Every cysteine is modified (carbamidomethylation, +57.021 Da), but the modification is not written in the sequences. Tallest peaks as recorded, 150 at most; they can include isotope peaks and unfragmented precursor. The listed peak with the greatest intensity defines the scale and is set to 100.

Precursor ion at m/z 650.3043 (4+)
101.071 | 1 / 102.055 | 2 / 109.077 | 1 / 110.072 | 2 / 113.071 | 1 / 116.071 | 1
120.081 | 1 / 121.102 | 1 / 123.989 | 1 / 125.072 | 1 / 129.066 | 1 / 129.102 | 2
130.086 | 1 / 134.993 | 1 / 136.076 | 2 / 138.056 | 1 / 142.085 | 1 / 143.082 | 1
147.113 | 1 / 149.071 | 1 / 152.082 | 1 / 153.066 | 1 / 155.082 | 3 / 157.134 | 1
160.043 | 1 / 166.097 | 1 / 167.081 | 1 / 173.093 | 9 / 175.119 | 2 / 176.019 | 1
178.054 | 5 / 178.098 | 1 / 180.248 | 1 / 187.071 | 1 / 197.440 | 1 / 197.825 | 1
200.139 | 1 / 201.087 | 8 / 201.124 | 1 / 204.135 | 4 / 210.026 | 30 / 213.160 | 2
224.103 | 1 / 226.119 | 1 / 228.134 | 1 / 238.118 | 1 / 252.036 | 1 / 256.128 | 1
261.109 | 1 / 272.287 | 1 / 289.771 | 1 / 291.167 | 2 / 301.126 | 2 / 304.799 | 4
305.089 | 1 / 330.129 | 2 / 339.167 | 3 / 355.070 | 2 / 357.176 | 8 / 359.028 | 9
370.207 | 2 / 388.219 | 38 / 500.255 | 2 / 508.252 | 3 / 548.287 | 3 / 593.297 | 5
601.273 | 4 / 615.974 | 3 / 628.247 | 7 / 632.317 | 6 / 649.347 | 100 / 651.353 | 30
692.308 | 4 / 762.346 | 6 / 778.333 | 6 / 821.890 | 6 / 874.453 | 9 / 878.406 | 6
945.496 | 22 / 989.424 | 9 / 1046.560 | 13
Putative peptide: AEEVQVHYAGTAAQQHNNFDPSGK (90%)
PTMs: none
Theoretical neutral mass: 2597.1895 Da
Mass error: -0.5 ppm
Explained intensity: 24%
Backbone bonds with an ion: 8 of 23
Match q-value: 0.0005
From protein: Uncharacterized protein (CHLRE_02g115900v5, A0A2K3E3A6)
Organism: Chlamydomonas reinhardtii
Neutral mass: 2597.188 Da
Order taken from the database: A1-E2, V4-Y8, A9-H16, N17-D20
Matched peaks:
m/z 101.071: immonium Q
m/z 102.055: immonium E
m/z 110.072: immonium H
m/z 120.081: immonium F
m/z 129.102: y(1)-H2O
m/z 130.086: y(1)-NH3
m/z 136.076: immonium Y
m/z 147.113: y(1)
m/z 173.093: a(2)
m/z 201.087: b(2)
m/z 204.135: y(2)
m/z 291.167: y(3)
m/z 330.129: b(3)
m/z 339.167: internal EVQ-H2O
m/z 357.176: internal EVQ
m/z 370.207: y(4)-H2O
m/z 388.219: y(4)
m/z 821.890: y(16)++
m/z 878.406: y(8)

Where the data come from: Sample organism: Chlamydomonas reinhardtii. Digestion was done with trypsin. Run on Q Exactive HF.